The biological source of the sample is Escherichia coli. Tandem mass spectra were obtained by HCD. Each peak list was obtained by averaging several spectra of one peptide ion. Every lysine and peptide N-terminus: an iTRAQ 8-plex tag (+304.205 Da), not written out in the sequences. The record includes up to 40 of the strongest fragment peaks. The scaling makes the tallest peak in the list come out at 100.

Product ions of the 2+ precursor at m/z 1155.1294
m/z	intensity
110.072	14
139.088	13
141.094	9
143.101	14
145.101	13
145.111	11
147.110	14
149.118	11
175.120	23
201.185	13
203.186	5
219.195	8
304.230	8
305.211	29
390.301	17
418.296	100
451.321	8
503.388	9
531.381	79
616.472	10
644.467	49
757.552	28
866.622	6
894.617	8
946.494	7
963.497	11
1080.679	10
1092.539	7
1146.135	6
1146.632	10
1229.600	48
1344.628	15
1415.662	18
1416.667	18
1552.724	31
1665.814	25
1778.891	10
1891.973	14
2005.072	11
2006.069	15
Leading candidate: ILILHADHEQNASTSTVR
Confidence: 99%
Formula: C92[13C]7H165N30[15N]O32 | Share of listed intensity explained: 80% | Organism: Escherichia coli
Annotated peaks: immonium H 110.07; y1 175.12; cleaved tag 305.21; a1 390.30; b1 418.30; a2 503.39; b2 531.38; a3 616.47; b3 644.47; b4 757.55; a5 866.62; b5 894.62; y17^2 946.49; y9 963.50; b7 1080.68; y10 1092.54; p-H2O^2 1146.14; p-NH3^2 1146.63; y11 1229.60; y12 1344.63; y13 1415.66; y13 M+1 1416.67; y14 1552.72; y15 1665.81; y16 1778.89; y17 1891.97